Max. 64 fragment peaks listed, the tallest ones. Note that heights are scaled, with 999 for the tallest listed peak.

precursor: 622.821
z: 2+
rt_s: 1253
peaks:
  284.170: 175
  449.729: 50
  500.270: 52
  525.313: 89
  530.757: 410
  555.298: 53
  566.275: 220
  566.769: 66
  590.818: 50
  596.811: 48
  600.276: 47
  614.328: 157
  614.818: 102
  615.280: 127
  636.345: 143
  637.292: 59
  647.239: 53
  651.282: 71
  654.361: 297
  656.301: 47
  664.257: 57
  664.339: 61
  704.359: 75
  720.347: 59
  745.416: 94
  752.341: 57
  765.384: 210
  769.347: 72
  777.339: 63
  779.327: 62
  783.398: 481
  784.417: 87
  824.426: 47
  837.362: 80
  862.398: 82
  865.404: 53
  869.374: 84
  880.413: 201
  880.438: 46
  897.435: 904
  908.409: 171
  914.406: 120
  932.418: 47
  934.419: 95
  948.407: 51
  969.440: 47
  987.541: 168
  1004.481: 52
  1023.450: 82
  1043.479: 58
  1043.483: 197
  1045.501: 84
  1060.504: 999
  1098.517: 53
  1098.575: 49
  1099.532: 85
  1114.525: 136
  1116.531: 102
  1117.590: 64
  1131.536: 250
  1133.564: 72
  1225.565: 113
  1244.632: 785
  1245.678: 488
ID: LAYNEEQIHK [99%]
Mods: none | Chemical formula: C55H85N15O18 | Share of listed intensity explained: 48% | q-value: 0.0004 | Neutral mass: 1243.627 Da
Matched peaks:
284.170 → y2+
525.313 → y4+
654.361 → y5+
783.398 → y6+
897.435 → y7+
1060.504 → y8+
530.757 → y8++
1131.536 → y9+
566.275 → y9++
1098.517 → b9+
636.345 → y5-H2O+
765.384 → y6-H2O+
880.413 → y7-NH3+
1043.479 → y8-NH3+
1114.525 → y9-NH3+

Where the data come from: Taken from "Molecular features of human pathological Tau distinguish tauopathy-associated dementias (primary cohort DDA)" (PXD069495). The sample was prepared from Homo sapiens. Sample conditions: material: cerebral cortex; clinical group: chronic traumatic encephalopathy; extract: sarkosyl-insoluble fraction. For digestion, trypsin was used. Instrument: timsTOF Pro.